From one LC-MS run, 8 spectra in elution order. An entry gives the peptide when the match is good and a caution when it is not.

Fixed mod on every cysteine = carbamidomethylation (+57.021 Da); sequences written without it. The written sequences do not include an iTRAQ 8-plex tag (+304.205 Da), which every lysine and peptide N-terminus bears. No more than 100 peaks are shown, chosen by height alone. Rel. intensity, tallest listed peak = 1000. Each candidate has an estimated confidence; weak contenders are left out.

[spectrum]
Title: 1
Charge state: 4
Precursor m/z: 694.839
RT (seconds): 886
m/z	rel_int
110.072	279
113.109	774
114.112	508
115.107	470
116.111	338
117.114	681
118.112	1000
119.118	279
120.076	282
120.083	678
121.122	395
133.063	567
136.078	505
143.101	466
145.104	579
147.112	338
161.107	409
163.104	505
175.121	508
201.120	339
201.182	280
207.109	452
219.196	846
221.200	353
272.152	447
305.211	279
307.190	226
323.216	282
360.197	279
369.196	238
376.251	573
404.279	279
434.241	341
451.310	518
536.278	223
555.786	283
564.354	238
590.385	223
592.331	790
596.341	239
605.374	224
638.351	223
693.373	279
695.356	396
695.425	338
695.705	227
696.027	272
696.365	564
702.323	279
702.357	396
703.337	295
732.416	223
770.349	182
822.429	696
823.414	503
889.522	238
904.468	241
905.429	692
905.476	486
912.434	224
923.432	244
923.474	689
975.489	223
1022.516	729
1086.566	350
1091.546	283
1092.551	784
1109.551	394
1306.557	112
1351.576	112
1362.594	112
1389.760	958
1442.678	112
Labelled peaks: none
Interpretation: unassigned

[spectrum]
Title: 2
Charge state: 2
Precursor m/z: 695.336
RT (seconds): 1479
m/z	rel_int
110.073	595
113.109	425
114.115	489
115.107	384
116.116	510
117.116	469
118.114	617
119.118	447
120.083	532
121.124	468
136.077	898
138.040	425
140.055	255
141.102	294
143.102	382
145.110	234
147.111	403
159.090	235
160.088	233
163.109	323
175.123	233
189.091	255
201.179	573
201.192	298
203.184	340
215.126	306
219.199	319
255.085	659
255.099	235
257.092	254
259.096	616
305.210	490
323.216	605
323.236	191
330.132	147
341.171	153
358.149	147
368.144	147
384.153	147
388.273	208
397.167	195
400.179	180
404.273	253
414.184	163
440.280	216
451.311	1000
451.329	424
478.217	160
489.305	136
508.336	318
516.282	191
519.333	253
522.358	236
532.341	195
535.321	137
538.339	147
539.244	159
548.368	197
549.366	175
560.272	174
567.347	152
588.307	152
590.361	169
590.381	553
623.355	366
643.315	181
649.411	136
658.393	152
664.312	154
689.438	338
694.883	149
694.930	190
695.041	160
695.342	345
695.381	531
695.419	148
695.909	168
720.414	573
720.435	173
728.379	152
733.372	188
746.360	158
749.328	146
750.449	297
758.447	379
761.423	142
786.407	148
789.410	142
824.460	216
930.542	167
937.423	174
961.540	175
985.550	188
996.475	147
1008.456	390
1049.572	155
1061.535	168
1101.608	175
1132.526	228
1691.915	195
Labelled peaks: none
Interpretation: none found

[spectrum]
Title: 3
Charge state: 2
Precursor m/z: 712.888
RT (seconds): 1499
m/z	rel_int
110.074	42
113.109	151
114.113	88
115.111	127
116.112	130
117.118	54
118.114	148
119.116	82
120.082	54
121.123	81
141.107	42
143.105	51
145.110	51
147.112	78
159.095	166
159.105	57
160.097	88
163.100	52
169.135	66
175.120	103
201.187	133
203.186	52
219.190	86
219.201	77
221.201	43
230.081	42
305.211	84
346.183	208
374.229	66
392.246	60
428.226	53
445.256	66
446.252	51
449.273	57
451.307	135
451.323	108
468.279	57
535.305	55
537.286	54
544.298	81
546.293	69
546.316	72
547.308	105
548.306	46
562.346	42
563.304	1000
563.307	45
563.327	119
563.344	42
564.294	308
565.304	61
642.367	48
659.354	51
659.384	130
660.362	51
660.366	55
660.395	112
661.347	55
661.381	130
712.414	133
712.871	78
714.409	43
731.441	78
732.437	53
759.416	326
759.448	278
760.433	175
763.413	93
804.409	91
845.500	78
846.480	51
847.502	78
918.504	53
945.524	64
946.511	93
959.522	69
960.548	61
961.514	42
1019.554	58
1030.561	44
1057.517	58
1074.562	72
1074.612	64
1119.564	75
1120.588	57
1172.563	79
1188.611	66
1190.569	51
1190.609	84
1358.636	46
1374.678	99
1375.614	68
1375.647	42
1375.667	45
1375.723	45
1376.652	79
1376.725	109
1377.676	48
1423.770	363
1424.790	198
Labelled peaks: none
Interpretation: unknown

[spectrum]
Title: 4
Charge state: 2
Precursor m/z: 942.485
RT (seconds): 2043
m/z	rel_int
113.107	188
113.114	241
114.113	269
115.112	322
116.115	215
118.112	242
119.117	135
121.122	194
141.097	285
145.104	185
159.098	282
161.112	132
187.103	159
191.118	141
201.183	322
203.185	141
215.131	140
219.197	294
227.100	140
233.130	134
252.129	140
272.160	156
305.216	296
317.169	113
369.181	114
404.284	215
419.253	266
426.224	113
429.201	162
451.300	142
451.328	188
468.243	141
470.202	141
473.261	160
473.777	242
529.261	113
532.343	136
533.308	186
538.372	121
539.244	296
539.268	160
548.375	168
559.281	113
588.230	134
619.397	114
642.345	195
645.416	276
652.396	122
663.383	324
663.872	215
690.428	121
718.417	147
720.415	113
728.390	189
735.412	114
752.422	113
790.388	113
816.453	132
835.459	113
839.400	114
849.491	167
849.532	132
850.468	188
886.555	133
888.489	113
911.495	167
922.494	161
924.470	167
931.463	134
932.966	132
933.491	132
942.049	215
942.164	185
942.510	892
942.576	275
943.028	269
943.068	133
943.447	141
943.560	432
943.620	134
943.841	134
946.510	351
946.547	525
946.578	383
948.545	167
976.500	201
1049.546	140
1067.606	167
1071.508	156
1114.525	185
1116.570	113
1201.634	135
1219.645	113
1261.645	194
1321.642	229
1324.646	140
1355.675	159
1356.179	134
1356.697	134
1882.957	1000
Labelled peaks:
y9: 1049.546
b1: 419.253
b2: 532.343
b4: 720.415
b5: 835.459
b9: 1219.645
b9-18: 1201.634
precursor-18^2+: 933.491
intact tag: 305.216
reporter ion: 113.107
reporter ion: 113.114
reporter ion: 114.113
reporter ion: 115.112
reporter ion: 116.115
reporter ion: 118.112
reporter ion: 119.117
reporter ion: 121.122
Interpretation: NISTDDIVGQTFNR
Match confidence: long shot, 35%

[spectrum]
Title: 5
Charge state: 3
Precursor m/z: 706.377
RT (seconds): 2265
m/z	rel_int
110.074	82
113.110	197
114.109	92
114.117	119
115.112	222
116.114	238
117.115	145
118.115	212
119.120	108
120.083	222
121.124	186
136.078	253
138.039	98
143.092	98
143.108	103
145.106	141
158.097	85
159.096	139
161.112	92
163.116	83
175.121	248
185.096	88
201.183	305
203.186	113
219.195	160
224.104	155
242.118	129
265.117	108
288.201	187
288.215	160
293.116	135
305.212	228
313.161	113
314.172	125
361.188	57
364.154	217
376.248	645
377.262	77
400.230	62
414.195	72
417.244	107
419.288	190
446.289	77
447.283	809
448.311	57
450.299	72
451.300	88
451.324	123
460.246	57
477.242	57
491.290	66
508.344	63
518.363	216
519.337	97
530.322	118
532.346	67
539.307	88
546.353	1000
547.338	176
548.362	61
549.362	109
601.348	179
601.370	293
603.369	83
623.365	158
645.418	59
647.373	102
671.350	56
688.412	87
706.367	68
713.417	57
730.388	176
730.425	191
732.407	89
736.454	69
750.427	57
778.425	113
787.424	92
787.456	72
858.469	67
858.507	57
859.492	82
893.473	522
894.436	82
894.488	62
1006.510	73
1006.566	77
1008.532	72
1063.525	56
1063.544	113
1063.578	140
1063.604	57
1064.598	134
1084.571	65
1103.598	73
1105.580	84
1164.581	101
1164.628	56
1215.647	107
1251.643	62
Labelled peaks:
y1: 175.121
y2: 288.201
b10^2+: 730.388
b11^2+: 787.424
b13^2+: 858.469
y9-17: 1084.571
y11-18^2+: 647.373
b11-18^2+: 778.425
intact tag: 305.212
reporter ion: 113.110
reporter ion: 114.109
reporter ion: 114.117
reporter ion: 115.112
reporter ion: 116.114
reporter ion: 117.115
reporter ion: 118.115
reporter ion: 119.120
Interpretation: LDGSEIPRTWNAANLR
Match confidence: toss-up, 50%

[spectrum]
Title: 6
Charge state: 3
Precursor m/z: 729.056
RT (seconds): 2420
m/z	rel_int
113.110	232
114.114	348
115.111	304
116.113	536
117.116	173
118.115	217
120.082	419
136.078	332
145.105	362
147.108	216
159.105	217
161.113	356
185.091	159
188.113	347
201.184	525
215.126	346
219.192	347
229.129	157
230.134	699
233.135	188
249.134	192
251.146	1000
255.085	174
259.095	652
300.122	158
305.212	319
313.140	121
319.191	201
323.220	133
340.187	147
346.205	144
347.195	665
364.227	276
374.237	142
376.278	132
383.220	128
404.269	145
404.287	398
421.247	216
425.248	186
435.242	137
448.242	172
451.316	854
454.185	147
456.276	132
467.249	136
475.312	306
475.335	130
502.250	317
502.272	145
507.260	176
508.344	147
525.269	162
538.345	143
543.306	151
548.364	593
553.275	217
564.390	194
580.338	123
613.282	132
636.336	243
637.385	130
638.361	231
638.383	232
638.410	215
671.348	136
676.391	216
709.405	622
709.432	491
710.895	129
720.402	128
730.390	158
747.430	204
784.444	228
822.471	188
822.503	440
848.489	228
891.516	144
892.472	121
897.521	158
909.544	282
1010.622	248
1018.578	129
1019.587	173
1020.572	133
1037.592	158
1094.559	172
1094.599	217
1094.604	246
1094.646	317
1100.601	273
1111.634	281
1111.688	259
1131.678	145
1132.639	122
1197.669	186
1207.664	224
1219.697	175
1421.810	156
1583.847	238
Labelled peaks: none
Interpretation: unassigned

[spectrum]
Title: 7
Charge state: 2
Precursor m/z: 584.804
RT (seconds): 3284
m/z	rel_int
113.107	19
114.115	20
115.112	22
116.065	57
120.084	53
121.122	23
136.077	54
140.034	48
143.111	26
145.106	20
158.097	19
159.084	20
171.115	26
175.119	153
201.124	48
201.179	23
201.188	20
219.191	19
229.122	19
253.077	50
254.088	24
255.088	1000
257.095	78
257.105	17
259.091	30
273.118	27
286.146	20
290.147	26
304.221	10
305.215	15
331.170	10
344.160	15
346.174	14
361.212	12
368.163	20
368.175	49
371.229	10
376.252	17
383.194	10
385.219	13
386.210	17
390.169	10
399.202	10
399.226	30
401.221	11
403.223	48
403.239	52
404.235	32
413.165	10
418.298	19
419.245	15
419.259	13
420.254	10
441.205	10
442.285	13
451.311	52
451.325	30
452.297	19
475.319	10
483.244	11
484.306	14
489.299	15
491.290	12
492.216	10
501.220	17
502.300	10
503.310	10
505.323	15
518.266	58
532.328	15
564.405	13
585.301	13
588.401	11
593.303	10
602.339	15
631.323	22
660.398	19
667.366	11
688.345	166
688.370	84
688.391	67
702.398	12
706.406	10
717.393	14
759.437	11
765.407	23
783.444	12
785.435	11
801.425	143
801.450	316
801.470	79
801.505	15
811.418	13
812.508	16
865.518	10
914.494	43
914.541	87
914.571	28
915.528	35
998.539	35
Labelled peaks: none
Interpretation: not identified

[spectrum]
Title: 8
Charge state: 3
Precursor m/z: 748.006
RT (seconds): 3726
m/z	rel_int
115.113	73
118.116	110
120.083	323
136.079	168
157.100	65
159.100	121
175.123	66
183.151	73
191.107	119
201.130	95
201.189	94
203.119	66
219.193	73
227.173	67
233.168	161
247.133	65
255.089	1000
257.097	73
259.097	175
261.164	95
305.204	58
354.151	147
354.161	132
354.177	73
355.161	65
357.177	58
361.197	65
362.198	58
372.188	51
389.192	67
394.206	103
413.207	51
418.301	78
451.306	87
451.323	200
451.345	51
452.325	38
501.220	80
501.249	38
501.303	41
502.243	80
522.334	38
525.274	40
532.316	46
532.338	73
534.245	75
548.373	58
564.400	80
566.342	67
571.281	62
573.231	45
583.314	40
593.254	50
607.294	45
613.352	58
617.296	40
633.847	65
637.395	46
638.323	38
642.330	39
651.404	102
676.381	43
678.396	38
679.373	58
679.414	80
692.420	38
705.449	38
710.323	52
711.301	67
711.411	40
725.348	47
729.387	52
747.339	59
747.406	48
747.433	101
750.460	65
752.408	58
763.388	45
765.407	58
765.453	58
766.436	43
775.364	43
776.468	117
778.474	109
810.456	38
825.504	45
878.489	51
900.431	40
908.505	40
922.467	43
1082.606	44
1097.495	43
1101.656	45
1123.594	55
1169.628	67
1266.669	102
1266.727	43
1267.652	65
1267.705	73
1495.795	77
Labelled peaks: none
Interpretation: unknown

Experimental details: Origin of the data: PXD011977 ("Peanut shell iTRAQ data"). Source species: Arachis hypogaea. Conditions of this sample: run type: fraction series; material: shell; extract: high-pH reversed-phase peptide fraction; itraq channels: mixed treatment conditions. Digested with trypsin. Data acquired on TripleTOF 5600.